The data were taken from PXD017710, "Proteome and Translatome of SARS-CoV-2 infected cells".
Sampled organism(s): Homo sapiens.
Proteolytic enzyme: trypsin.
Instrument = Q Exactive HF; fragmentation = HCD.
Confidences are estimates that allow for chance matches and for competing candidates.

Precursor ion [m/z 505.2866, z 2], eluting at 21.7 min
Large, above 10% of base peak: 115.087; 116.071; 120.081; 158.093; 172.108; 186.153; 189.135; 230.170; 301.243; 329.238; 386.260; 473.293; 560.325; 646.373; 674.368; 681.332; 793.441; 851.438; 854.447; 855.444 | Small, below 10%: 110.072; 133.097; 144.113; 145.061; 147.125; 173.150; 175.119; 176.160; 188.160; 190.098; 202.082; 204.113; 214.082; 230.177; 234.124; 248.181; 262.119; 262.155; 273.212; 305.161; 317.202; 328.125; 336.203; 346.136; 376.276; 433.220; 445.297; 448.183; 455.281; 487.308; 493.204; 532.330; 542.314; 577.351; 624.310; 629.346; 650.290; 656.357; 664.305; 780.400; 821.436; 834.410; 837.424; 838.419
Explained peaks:
m/z 120.081: F immonium
m/z 145.061: int GS
m/z 172.108: y1-NH3
m/z 189.135: y1
m/z 202.082: int SN
m/z 230.170: intact tag
m/z 234.124: int NF-CO
m/z 262.119: int NF
m/z 301.243: a1
m/z 329.238: b1
m/z 336.203: y2
m/z 346.136: int GSSN
m/z 386.260: b2
m/z 433.220: y3-NH3
m/z 445.297: a3
m/z 455.281: b3-H2O
m/z 473.293: b3
m/z 532.330: a4
m/z 542.314: b4-H2O
m/z 560.325: b4
m/z 624.310: y5
m/z 646.373: a5
m/z 656.357: b5-H2O
m/z 664.305: y6-NH3
m/z 674.368: b5
m/z 681.332: y6
m/z 793.441: a6
m/z 821.436: b6
Sequence: [+229.1629]-VGSSNFR[+14.0157] (prob. 90%)
Share of listed intensity explained: 64%; Bond coverage: 6 of 6; Source protein: Keratin, type II cytoskeletal 8 (KRT8, P05787); Protein positions: 41-47; Taxon: Homo sapiens